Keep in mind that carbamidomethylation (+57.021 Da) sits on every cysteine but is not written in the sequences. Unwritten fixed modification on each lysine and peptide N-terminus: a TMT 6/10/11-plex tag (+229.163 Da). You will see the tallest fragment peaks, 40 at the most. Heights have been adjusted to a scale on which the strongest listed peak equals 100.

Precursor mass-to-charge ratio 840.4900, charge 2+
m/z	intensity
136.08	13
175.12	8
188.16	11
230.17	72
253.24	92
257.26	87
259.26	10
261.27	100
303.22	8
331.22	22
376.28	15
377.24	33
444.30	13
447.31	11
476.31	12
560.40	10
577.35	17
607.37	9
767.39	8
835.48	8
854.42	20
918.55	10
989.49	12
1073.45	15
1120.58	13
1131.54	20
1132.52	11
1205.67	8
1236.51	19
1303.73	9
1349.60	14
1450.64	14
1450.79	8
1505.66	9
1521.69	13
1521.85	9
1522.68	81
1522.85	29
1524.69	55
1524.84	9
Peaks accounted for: y1 = 376.28 | y2 = 447.31 | y3 = 560.40 | y6 = 918.55 | y10 = 1303.73 | b1 = 377.24 | b2 = 476.31 | b3 = 577.35 | b8 = 1120.58 | whole tag = 230.17
Interpretation: FVTANTQELAK
Match probability: 0.90
Competing matches: none in contention
Molecular formula: C70[13C]8H128N16[15N]2O22
Monoisotopic mass: 1678.9660 Da
Error: -0.3 ppm
Share of listed intensity explained: 22%
Bonds covered: 7 of 10
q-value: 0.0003
Protein: Serrate RNA effector molecule homolog (MGAL_10B021945, A0A8B6DIC8)
Organism: Mytilus galloprovincialis
Precursor neutral mass: 1678.965 Da
Residues whose order the peaks leave open: A4-N5, T6-E8

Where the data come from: Origin (species): Mytilus galloprovincialis. Peptides were produced with trypsin as the protease. Mass spectrometer used: LTQ Orbitrap Elite.